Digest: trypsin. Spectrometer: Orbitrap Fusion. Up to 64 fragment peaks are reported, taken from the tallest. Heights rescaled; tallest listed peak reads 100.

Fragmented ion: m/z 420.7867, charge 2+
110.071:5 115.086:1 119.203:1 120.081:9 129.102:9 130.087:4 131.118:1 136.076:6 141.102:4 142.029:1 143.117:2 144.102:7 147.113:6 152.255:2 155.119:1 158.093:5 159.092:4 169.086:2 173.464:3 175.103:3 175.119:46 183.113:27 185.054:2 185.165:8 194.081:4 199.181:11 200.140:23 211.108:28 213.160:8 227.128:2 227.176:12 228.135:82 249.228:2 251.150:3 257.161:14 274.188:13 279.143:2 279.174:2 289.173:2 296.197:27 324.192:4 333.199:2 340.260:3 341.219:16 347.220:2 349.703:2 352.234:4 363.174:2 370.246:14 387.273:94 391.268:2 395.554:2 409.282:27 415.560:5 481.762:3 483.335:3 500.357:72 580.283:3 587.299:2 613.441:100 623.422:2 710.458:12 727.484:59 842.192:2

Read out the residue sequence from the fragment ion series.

Converting the precursor at m/z 420.7867 (2+) to neutral mass gives 839.559 Da.

Reading the y ions from the C-terminus, with water plus a proton (19.018) as the start:
y1 175.119: +156.101 = R
y2 274.188: +99.069 = V
y3 387.273: +113.085 = L/I
y4 500.357: +113.084 = L/I
y5 613.441: +113.084 = L/I
y6 727.484: +114.043 = N
From the final y ion to the full peptide (MH+): 113.08 = L/I

For the b series, read from the N-terminus and start from a proton (1.007):
b2 228.135: +227.128 = a gap that could be A + R, or L/I + N, or Q + V
b3 341.219: +113.084 = L/I

The peptide assignment is LNLILVR, for which the calculated mass is 839.559 Da. The steps do not tell L from I, so the letters chosen there are not shown by the ladders.

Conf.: 0.99
Labelled peaks:
613.441 → y5
387.273 → y3
228.135 → b2
500.357 → y4
727.484 → y6
175.119 → y1
211.108 → b2-NH3
200.140 → a2
341.219 → b3
257.161 → y2-NH3
370.246 → y3-NH3
274.188 → y2
227.176 → int(LI)
710.458 → y6-NH3
199.181 → int(LI-CO)
185.165 → int(LV-CO)
213.160 → int(LV)
158.093 → y1-NH3
324.192 → b3-NH3
483.335 → y4-NH3
340.260 → int(LIL)